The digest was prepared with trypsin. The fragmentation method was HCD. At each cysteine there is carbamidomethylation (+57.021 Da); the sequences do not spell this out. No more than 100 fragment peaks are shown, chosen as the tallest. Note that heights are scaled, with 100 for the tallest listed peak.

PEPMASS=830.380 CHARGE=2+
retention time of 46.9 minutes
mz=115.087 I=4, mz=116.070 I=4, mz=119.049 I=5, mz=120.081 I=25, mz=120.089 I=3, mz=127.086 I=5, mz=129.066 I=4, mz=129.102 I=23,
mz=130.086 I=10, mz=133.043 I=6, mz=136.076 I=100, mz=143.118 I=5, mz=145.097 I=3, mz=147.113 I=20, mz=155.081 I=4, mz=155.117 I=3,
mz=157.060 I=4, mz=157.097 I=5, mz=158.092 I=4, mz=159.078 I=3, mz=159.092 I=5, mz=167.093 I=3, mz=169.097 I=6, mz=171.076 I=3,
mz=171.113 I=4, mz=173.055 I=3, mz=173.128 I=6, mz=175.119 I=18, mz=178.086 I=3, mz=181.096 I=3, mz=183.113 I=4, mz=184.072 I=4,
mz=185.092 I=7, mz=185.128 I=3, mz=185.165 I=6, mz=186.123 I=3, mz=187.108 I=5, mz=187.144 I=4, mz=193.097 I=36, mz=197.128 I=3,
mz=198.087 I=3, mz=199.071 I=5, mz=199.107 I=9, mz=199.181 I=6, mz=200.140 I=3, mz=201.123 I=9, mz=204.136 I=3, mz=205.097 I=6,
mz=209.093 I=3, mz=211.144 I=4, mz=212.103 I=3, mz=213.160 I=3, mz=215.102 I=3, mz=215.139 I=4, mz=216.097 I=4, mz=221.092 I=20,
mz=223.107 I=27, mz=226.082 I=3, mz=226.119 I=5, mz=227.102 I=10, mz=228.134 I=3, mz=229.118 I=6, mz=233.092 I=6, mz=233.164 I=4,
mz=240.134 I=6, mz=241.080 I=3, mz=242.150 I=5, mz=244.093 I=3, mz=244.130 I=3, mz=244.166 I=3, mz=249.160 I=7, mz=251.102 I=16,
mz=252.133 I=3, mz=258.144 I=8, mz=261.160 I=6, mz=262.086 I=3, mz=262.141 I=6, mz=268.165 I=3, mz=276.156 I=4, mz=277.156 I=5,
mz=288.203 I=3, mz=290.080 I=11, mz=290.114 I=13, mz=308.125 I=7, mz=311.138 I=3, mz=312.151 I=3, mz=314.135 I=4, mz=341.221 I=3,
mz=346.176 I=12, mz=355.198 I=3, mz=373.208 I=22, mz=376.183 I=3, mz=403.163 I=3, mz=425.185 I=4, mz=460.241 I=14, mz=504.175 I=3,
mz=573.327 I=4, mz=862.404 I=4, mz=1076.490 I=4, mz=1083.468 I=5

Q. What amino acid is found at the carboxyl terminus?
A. Lysine [K].

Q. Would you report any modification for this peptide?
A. No modifications to list.

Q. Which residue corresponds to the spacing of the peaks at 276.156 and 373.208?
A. The distance between the peaks is 97.052, which fits the residue mass of proline (P), 97.053.

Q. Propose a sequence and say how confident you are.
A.
#1 GYSYLDVCEISPEK (99%)

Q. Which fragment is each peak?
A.
129.102,y1-18
130.086,y1-17
133.043,immonium C(cam)
136.076,immonium Y
147.113,y1
193.097,a2
221.092,b2
258.144,y2-18
276.156,y2
290.114,b3-18
308.125,b3
314.135,int(SPE)
355.198,y3-18
373.208,y3
403.163,int(CEI)
460.241,y4
504.175,int(DVCE)
573.327,y5
862.404,y7
1076.490,y9

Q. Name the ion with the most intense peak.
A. For m/z 136.076, the assignment is immonium Y: the immonium ion of tyrosine.